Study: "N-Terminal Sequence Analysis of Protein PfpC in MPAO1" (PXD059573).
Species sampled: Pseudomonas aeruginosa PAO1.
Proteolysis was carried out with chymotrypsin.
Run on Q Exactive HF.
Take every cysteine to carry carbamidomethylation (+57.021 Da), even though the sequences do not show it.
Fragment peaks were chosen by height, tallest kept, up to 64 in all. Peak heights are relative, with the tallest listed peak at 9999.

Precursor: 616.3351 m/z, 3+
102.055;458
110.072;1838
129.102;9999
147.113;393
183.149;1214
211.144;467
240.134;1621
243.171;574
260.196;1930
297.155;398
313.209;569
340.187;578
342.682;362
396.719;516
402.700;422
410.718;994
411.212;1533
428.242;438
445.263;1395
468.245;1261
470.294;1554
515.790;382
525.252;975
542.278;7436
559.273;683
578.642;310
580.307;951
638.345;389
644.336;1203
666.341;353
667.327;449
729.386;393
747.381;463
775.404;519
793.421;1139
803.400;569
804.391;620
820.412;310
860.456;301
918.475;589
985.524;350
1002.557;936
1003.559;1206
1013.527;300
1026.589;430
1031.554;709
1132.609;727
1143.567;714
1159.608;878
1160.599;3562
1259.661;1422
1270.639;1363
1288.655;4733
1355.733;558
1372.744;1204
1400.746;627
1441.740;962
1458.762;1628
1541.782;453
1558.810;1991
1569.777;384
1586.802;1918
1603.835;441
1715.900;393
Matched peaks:
102.055 E immonium
110.072 H immonium
183.149 int(PI-CO)
211.144 int(PI)
243.171 y2-NH3
260.196 y2
313.209 b2
340.187 int(PIE)
342.682 b6 2+
402.700 b7-NH3 2+
411.212 b7 2+
428.242 b3
468.245 int(PIEQ)
525.252 b4-NH3
542.278 b4
666.341 b6-H2O
667.327 b6-NH3
803.400 b7-H2O
804.391 b7-NH3
918.475 b8
1003.559 a9
1026.589 y9
1031.554 b9
1132.609 a10
1143.567 b10-NH3
1160.599 b10
1270.639 b11-H2O
1288.655 b11
1441.740 b13-NH3
1458.762 b13
1715.900 b15
Best candidate: RRN[Deamidated]NAAHPIEQIGEKL, probability 45% or RRNN[Deamidated]AAHPIEQIGEKL, probability 45% or R[Deamidated]RNNAAHPIEQIGEKL, probability 5%
Protein's organism: Pseudomonas aeruginosa
Precursor neutral mass: 1845.983 Da